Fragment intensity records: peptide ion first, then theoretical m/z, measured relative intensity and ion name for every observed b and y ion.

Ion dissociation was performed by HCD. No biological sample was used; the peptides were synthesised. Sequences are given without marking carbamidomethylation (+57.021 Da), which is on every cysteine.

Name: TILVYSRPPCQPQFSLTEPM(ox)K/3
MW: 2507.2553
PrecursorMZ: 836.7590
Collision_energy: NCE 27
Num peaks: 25
147.113 22 y1
215.139 793 b2
328.223 554 b3
391.201 293 y3
427.292 130 b4
520.244 33 y4
590.355 11 b5
597.297 141 y10(2+)
621.291 43 y5
734.375 22 y6
821.407 65 y7
833.488 206 b7
838.395 282 y14(2+)
916.445 87 y15(2+)
959.961 337 y16(2+)
968.476 65 y8
1041.493 999 y17(2+)
1059.538 152 b18(2+)
1091.027 532 y18(2+)
1096.534 11 y9
1147.569 706 y19(2+)
1187.624 22 b10
1193.587 98 y10
1315.683 54 b11
1675.782 22 y14

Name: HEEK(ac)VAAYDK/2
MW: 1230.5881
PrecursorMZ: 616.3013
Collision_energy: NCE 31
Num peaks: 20
147.113 619 y1
262.140 969 y2
267.109 999 b2
333.166 130 b5(2+)
368.685 240 b6(2+)
396.151 160 b3
404.203 60 b7(2+)
425.203 579 y3
496.240 410 y4
566.257 509 b4
567.277 539 y5
665.325 639 b5
666.346 330 y6
736.362 609 b6
807.400 739 b7
836.451 190 y7
965.494 639 y8
970.463 240 b8
1085.490 250 b9
1094.536 569 y9

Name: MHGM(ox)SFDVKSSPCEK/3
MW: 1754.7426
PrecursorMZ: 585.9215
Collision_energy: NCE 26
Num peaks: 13
147.113 71 y1
269.107 571 b2
418.203 143 y7(2+)
467.737 785 y8(2+)
533.239 107 y4
620.271 107 y5
707.303 535 y6
715.818 36 y12(2+)
744.329 999 y13(2+)
812.858 250 y14(2+)
822.291 464 b7
835.398 143 y7
921.359 143 b8

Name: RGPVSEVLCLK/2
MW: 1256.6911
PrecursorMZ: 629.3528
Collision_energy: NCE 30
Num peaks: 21
147.113 589 y1
214.130 20 b2
260.197 460 y2
313.666 20 b6(2+)
363.201 200 b7(2+)
410.251 60 b4
419.743 240 b8(2+)
420.228 490 y3
497.283 40 b5
499.758 120 b9(2+)
522.792 20 y9(2+)
533.312 180 y4
626.326 420 b6
632.380 140 y5
725.394 569 b7
838.478 999 b8
848.455 70 y7
998.509 909 b9
1044.576 20 y9
1101.597 90 y10
1111.593 559 b10

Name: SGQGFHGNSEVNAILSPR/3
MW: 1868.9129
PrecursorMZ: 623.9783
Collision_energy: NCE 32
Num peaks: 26
145.061 50 b2
175.119 120 y1
272.172 90 y2
273.119 40 b3
293.190 10 y5(2+)
330.141 10 b4
359.204 330 y3
436.686 40 b9(2+)
472.288 999 y4
501.207 100 b10(2+)
550.741 50 b11(2+)
585.372 539 y5
607.763 80 b12(2+)
614.268 50 b6
643.281 180 b13(2+)
656.409 320 y6
671.290 10 b7
770.452 480 y7
785.333 60 b8
799.408 20 y15(2+)
869.520 90 y8
872.365 70 b9
1001.407 340 b10
1100.476 160 b11
1214.518 30 b12
1285.556 50 b13

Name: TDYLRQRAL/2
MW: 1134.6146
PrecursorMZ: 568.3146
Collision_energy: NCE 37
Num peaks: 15
132.102 50 y1
203.139 40 y2
217.082 250 b2
322.204 30 y5(2+)
359.240 30 y3
378.746 20 y6(2+)
380.145 110 b3
460.277 999 y7(2+)
467.249 130 b7(2+)
487.299 170 y4
502.767 20 b8(2+)
517.791 40 y8(2+)
643.400 20 y5
649.330 40 b5
777.389 20 b6

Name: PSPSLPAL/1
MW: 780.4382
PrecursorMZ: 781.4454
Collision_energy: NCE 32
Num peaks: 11
185.092 390 b2
203.139 50 y2
282.145 130 b3
300.192 999 y3
369.177 440 b4
413.276 150 y4
482.261 579 b5
579.314 70 b6
597.361 270 y6
650.351 60 b7
684.393 40 y7